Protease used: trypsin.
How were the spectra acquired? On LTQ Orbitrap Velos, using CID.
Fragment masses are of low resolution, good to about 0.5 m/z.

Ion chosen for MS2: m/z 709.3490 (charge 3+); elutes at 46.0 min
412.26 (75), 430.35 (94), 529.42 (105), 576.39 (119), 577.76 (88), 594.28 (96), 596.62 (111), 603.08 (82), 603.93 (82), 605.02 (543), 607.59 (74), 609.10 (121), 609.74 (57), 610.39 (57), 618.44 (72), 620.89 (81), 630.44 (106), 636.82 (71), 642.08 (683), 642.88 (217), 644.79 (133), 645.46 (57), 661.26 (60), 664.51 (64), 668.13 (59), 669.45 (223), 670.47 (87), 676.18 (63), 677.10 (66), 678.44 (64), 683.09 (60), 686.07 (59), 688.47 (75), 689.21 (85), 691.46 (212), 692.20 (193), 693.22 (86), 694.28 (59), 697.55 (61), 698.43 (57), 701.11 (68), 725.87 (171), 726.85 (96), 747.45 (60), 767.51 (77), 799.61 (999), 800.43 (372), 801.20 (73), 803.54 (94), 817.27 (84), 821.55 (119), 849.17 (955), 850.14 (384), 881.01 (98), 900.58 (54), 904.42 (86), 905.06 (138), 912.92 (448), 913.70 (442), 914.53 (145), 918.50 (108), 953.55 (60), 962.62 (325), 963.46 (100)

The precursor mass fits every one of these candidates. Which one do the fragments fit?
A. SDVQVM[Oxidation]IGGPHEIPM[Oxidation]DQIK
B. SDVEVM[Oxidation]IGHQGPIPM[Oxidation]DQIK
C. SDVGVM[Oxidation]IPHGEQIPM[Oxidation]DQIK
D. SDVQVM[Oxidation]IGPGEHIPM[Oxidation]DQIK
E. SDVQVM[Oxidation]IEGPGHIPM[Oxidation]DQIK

Choice E, SDVQVM[Oxidation]IEGPGHIPM[Oxidation]DQIK.

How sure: 0.95
Peaks accounted for: 412.26 (b(4)-H2O), 430.35 (b(4)), 529.42 (b(5)), 576.39 (y(10) 2+), 605.02 (y(11) 2+), 642.08 (y(17) 3+), 669.45 (y(12) 2+), 676.18 (b(6)), 725.87 (y(13) 2+), 747.45 (y(6)), 799.61 (y(14) 2+), 803.54 (b(15)-H2O 2+), 849.17 (y(15) 2+), 912.92 (y(16) 2+), 918.50 (b(8)), 962.62 (y(17) 2+)